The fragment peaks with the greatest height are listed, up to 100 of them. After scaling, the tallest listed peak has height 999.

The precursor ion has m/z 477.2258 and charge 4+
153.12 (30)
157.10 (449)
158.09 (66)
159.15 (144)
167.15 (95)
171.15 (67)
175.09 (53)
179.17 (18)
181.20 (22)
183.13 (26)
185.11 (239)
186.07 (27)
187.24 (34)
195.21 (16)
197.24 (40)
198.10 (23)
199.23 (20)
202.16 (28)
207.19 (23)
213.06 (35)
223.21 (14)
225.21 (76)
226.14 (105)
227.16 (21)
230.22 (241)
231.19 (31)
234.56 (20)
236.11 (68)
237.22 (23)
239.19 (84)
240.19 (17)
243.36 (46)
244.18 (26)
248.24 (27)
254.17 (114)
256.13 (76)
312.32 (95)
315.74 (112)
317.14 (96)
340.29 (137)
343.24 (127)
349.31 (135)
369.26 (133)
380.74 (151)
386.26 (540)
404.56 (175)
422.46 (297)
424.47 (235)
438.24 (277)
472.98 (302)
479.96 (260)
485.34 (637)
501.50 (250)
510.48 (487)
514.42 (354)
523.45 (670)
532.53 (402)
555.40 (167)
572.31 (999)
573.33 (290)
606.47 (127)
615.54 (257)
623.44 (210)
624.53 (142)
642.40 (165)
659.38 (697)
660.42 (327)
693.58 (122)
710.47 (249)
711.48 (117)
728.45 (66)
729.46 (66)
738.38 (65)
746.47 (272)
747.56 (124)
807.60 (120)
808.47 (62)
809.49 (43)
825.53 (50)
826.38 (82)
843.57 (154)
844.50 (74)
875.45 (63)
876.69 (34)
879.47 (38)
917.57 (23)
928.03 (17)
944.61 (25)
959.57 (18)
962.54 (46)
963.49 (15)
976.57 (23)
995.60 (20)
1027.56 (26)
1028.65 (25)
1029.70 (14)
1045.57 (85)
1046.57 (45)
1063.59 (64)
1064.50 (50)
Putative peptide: SPQNSHSHSTPSSSVRPN (prob. 99%)
Modified residues: none; Monoisotopic mass: 1904.8725 Da; Share of listed intensity explained: 58%; Observed mass: 1904.874 Da; Termini: one end was not made by the enzyme
Annotated peaks: y2 230.22; y3 386.26; y4 485.34; y5 572.31; y6 659.38; y7 746.47; y8 843.57; y8 2+ 422.46; y9 944.61; b2 185.11; b5 514.42; b7 738.38; b8 875.45; b8 2+ 438.24; b9 962.54; b10 1063.59; b10 2+ 532.53; y3-NH3 369.26; y6-NH3 642.40; y7-H2O 728.45; y8-H2O 825.53; b2-H2O 167.15; b10-H2O 2+ 523.45; b12-H2O 2+ 615.54; a2 157.10; y5 iso1 573.33; y6 iso1 660.42; y7 iso1 747.56; y8 iso1 844.50; b9 iso1 963.49; b10 iso1 1064.50

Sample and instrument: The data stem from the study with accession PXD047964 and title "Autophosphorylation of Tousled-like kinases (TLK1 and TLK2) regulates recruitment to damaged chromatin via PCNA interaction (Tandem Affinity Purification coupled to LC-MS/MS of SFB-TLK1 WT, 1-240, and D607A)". Source organism: Homo sapiens. Conditions of this sample: strain: HEK293T; material: cells; treatment: tandem affinity purification with SFB-TLK1 bait; extract: streptavidin and S-protein affinity purified complexes. The digest was prepared with trypsin. Mass spectrometer: Orbitrap Fusion Lumos. The fragment scans are low resolution (about ±0.5 m/z).